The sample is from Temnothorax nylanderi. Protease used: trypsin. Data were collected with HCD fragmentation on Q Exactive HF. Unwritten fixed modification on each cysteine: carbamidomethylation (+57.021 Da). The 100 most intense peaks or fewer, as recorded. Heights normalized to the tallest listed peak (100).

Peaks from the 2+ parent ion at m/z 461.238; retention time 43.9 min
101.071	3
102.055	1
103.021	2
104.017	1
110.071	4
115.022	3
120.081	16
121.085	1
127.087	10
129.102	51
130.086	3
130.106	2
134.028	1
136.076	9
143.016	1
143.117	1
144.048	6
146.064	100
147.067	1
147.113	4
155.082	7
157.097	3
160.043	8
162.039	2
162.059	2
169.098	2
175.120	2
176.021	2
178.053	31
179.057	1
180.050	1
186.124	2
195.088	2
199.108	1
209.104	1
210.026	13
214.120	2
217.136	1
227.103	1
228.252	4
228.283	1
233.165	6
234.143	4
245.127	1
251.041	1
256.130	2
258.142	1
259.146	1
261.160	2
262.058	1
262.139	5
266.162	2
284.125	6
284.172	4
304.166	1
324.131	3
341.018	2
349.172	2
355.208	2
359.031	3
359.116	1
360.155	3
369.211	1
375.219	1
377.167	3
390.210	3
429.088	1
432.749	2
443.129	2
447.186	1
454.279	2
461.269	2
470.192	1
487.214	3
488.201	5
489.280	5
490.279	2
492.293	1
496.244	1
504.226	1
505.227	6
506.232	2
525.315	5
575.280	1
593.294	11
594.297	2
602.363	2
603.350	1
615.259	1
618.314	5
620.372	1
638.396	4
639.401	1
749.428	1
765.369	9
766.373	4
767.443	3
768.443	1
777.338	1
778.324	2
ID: GVFIQDDK
Match confidence: 0.99
Mods: none
Chemical formula: C41H64N10O14
Monoisotopic mass: 920.4603 Da
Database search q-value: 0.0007
Residues whose order the peaks leave open: G1-V2
Fragment assignments: 147.113 y1 | 262.139 y2 | 377.167 y3 | 505.227 y4 | 618.314 y5 | 157.097 b2 | 304.166 b3 | 130.086 y1-NH3 | 487.214 y4-H2O | 488.201 y4-NH3 | 129.102 a2 | 101.071 imm Q | 120.081 imm F | 121.085 imm F M+1 | 130.106 a2 M+1 | 506.232 y4 M+1